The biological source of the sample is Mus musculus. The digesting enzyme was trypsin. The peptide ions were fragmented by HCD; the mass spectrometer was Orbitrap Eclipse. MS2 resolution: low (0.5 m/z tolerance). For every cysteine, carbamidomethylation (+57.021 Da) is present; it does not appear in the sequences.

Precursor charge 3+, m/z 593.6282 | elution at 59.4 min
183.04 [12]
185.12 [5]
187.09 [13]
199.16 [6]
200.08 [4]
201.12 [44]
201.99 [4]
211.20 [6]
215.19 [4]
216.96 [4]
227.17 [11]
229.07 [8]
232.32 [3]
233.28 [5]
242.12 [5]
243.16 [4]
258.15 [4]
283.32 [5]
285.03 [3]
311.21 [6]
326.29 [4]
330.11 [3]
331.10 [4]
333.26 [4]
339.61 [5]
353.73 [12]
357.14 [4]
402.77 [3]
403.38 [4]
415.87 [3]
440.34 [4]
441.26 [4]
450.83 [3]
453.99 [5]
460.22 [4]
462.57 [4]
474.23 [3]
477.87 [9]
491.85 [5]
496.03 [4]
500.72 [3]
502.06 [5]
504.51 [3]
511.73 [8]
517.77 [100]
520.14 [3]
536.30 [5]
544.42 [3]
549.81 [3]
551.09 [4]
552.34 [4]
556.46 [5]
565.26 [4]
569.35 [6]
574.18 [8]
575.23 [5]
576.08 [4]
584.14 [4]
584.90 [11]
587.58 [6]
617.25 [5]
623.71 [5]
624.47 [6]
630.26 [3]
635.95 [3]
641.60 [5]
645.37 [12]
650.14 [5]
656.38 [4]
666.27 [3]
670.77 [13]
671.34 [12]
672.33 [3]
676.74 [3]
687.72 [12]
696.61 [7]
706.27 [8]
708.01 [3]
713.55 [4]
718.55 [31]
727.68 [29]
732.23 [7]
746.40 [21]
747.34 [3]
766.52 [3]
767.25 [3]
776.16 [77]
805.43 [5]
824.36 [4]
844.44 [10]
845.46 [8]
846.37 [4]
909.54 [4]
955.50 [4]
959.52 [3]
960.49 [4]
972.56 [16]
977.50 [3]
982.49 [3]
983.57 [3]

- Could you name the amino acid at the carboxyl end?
  K = lysine.

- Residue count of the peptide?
  16 residues in total.

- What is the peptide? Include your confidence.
  #1 DLPINDEHVTAGPSWK 99%

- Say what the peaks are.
  201.12 -> a2, 229.07 -> b2, 333.26 -> y2, 645.37 -> y6, 670.77 -> y12^2+, 718.55 -> y13-18^2+, 727.68 -> y13^2+, 746.40 -> y7, 747.34 -> y7 isotope, 776.16 -> y14^2+, 982.49 -> y9

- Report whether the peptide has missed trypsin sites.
  There are none.

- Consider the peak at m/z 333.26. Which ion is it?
  m/z 333.26 represents y2, namely the last 2 residues (WK), charge 1+.

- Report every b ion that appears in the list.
  b2.